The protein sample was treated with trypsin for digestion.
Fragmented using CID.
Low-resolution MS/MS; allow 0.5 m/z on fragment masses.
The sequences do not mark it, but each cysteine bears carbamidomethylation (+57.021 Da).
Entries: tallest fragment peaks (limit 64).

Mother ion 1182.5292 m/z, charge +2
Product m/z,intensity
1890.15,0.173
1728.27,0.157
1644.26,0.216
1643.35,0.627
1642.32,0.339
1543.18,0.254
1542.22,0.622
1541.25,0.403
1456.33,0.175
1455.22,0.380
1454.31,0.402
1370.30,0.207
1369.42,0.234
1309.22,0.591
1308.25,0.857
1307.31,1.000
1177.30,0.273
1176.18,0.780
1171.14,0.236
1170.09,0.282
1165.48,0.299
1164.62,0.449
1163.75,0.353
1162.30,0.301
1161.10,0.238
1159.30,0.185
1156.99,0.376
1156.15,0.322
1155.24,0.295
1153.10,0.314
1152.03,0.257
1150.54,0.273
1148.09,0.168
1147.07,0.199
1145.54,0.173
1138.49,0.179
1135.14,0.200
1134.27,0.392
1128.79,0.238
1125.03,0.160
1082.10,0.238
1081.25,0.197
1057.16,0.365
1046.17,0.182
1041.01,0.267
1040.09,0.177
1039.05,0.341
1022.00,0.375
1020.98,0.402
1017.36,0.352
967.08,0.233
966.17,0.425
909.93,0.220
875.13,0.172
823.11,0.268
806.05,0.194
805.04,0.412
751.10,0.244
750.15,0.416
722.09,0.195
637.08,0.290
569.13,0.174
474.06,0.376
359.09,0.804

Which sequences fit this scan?
ESDWGFTSFMPLSELYDPSR
Confidence: almost certain

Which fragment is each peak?
y11 (1307.31), y11 isotope (1308.25), y3 (359.09), y10 (1176.18), y8 (966.17), y6 (750.15), b7-H2O (805.04), y13 (1541.25), y12 (1454.31), y12 isotope (1455.22), y4 (474.06), b9 (1057.16), y17^2 (1017.36), b9-H2O (1039.05), y14 (1642.32), y5 (637.08), b10-H2O (1170.09), y10 isotope (1177.30), b7 (823.11), y6 isotope (751.10), b10-H2O isotope (1171.14), y8 isotope (967.08), b8 (909.93), b6 (722.09), b7-H2O isotope (806.05), y10-NH3 (1159.30), b9-H2O isotope (1040.09)